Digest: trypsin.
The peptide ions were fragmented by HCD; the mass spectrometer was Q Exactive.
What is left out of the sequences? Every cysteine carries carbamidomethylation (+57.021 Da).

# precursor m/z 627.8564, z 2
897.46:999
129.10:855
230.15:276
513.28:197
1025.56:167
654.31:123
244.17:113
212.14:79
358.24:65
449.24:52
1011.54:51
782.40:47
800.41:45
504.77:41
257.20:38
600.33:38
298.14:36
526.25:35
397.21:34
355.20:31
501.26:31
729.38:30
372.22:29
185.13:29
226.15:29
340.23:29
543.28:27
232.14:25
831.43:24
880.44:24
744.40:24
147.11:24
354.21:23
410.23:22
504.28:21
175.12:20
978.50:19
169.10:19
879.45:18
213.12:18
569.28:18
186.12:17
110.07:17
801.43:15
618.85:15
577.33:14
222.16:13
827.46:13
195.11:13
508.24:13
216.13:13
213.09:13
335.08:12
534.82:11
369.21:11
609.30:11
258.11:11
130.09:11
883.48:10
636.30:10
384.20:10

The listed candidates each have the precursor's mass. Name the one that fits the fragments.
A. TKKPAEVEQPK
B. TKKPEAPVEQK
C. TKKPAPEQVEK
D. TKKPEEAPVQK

(A)
Compare the matched b and y ions: 16 for A, 10 for B, 10 for C and 9 for D.

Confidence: firm
Explained peaks: 129.10 y1-H2O, 130.09 y1-NH3, 147.11 y1, 169.10 int(PA), 212.14 b2-H2O, 213.12 b2-NH3, 226.15 y2-H2O, 230.15 b2, 244.17 y2, 257.20 int(KK), 258.11 int(EQ), 298.14 int(PAE), 340.23 b3-H2O, 354.21 y3-H2O, 355.20 y3-NH3, 358.24 b3, 369.21 b7-NH3 2+, 372.22 y3, 397.21 int(PAEV), 449.24 y8 2+, 501.26 y4, 504.28 y9-H2O 2+, 504.77 y9-NH3 2+, 513.28 y9 2+, 526.25 int(PAEVE), 577.33 y10 2+, 600.33 y5, 618.85 precursor-H2O 2+, 654.31 int(PAEVEQ), 729.38 y6, 782.40 y7-H2O, 800.41 y7, 879.45 y8-H2O, 880.44 y8-NH3, 883.48 b8, 897.46 y8, 1011.54 b9, 1025.56 y9